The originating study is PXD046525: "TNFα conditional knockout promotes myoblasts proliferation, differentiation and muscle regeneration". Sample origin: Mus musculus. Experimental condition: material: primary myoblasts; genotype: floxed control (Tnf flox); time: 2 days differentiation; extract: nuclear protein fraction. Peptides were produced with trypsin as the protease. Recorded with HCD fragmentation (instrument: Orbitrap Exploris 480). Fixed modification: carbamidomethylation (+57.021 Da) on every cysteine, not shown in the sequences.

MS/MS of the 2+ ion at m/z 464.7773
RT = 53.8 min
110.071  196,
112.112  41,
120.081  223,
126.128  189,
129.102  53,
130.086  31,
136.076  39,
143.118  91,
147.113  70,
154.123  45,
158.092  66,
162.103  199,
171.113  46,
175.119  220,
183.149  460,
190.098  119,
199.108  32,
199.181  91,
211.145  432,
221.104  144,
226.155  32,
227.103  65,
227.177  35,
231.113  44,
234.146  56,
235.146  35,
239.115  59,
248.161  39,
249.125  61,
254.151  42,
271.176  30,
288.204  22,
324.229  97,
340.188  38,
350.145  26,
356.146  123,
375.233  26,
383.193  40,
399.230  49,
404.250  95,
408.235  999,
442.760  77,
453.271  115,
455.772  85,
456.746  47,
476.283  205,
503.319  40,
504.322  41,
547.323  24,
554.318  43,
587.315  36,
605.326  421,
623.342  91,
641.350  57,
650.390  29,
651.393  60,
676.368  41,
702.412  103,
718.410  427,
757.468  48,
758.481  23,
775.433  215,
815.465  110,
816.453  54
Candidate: LPLEVTTR
Probability correct: 0.80
Assigned peaks: {"y1-17": 158.092, "y1": 175.119, "a2": 183.149, "b2": 211.145, "b3": 324.229, "int(PLE)": 340.188, "y7-18^2": 399.230, "y7^2": 408.235, "b4": 453.271, "precursor-18^2": 455.772, "y4": 476.283, "y5-18": 587.315, "y5": 605.326, "int(PLEVTT)": 641.350, "y6": 718.410, "y7": 815.465}